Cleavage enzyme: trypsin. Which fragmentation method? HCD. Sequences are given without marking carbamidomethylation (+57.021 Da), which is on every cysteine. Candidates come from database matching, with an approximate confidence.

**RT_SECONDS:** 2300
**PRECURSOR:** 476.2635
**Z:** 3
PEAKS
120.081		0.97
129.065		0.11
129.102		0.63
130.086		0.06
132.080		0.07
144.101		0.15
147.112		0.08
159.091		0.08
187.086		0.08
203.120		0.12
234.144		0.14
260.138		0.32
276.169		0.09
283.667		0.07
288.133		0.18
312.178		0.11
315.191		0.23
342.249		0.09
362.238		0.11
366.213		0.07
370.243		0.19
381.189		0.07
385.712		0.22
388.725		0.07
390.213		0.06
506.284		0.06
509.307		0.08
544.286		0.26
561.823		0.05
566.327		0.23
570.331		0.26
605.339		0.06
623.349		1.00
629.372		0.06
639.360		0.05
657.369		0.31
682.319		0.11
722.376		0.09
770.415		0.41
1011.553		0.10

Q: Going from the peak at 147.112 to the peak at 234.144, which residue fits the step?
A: Subtraction gives 87.032, which matches the residue mass of serine (S) (87.032).

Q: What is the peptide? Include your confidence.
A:
1) TWKGAIFGGFKSK (prob. 0.99)

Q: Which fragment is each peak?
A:
m/z 147.112: y1
m/z 234.144: y2
m/z 362.238: y3
m/z 509.307: y4
m/z 566.327: y5
m/z 283.667: y5++
m/z 623.349: y6
m/z 312.178: y6++
m/z 770.415: y7
m/z 385.712: y7++
m/z 1011.553: y10
m/z 506.284: y10++
m/z 570.331: y11++
m/z 288.133: b2
m/z 544.286: b5
m/z 657.369: b6
m/z 129.102: y1-H2O
m/z 130.086: y1-NH3
m/z 605.339: y6-H2O
m/z 639.360: b6-H2O
m/z 260.138: a2
m/z 629.372: a6
m/z 129.065: int(GA)
m/z 276.169: int(FK)
m/z 370.243: int(KGAI)
m/z 390.213: int(GGFK)
m/z 120.081: imm F
m/z 159.091: imm W

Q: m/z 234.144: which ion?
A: The identity of the m/z 234.144 peak is y2: the last 2 residues (SK), charge 1+.